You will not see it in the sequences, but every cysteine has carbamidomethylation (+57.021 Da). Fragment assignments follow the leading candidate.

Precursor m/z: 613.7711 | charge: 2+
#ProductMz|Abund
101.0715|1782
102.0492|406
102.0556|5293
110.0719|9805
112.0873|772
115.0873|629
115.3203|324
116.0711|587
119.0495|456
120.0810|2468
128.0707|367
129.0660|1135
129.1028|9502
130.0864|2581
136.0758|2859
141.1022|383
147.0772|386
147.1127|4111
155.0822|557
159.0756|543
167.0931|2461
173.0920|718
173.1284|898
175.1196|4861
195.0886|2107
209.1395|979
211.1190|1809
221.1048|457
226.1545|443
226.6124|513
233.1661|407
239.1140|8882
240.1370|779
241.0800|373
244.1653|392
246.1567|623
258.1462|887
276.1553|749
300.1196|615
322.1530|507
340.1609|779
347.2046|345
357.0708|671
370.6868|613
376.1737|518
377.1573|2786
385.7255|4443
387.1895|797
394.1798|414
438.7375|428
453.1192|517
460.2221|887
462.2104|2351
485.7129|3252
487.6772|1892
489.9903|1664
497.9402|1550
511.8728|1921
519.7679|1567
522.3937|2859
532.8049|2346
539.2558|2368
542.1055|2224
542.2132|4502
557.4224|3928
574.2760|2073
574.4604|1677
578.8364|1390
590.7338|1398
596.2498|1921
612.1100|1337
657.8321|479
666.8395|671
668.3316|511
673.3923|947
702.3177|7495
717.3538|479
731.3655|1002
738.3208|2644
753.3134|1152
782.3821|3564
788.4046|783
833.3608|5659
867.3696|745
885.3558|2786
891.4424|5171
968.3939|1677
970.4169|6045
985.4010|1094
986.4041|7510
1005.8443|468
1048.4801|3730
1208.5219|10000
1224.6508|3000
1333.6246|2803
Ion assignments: {"175.1196": "y1", "539.2558": "y5", "702.3177": "y6", "833.3608": "y7", "970.4169": "y8", "485.7129": "y8++", "394.1798": "b3", "239.1140": "b2-H2O", "376.1737": "b3-H2O", "377.1573": "b3-NH3", "101.0715": "a1", "110.0719": "immonium H", "112.0873": "immonium R-NH3", "136.0758": "immonium Y"}
Sequence: QQHMYSGGYR
Assignment confidence: firm, 98%
Competing matches: none in contention
PTMs: none
Chemical formula: C52H75N17O16S
Error: -1.8 ppm
Share of listed intensity explained: 29%
Bond coverage: 5 of 9
Protein match: Uncharacterized protein (Tb11.03.0530, Q387J6)
Residues: 146-155
Organism: Trypanosoma brucei
Order not fixed by the main ion series: S6-Y9

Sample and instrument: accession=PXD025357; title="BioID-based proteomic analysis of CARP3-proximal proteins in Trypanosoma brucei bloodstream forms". Biological source: Trypanosoma brucei. The sample: material: cells; time: bloodstream form. Enzyme: trypsin. The instrument was Q Exactive. The software merged each recognised isotope cluster into one peak at charge 1.